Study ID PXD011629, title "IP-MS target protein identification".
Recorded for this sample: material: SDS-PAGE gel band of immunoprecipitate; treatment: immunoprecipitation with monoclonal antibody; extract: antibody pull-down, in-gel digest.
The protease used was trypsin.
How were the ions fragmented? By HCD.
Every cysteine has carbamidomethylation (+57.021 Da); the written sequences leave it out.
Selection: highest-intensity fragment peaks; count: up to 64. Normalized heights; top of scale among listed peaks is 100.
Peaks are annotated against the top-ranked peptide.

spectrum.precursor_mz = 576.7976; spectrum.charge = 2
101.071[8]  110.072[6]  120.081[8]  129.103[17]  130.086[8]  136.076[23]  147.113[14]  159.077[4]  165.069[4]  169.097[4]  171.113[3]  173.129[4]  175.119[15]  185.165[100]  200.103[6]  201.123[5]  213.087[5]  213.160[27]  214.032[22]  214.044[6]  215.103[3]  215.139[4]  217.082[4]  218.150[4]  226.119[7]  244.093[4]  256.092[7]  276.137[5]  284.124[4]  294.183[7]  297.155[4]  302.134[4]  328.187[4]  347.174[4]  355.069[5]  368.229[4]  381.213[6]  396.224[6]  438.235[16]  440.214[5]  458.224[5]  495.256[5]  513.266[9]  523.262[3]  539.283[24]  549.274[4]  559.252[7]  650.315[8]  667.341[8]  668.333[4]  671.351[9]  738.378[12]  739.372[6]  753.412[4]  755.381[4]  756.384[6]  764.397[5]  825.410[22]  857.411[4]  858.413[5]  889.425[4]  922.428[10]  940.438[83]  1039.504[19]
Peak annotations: 147.113 -> y1 +K | 294.183 -> y2 +F | 381.213 -> y3 +S | 438.235 -> y4 +G | 539.283 -> y5 +T | 667.341 -> y6 +Q | 738.378 -> y7 +A | 825.410 -> y8 +S | 940.438 -> y9 +S[Formyl] | 1039.504 -> y10 +V | 213.160 -> b2 +IV | 328.187 -> b3 +S[Formyl] | 129.103 -> y1-H2O | 130.086 -> y1-NH3 | 650.315 -> y6-NH3 | 922.428 -> y9-H2O | 185.165 -> a2 | 159.077 -> int SA | 200.103 -> int AQ | 215.103 -> int VS[Formyl] | 284.124 -> int VS[Formyl]S-H2O | 302.134 -> int VS[Formyl]S | 101.071 -> immonium Q | 120.081 -> immonium F
Leading candidate: IVS[Formyl]SAQTGSFK (0.90)
Molecular formula: C50H81N13O18 | Theoretical neutral mass: 1151.5823 Da | Error: -1.4 ppm | Protein match: ATP synthase subunit g 2, mitochondrial (ATP5MGL, Q7Z4Y8) | Residues: 56-66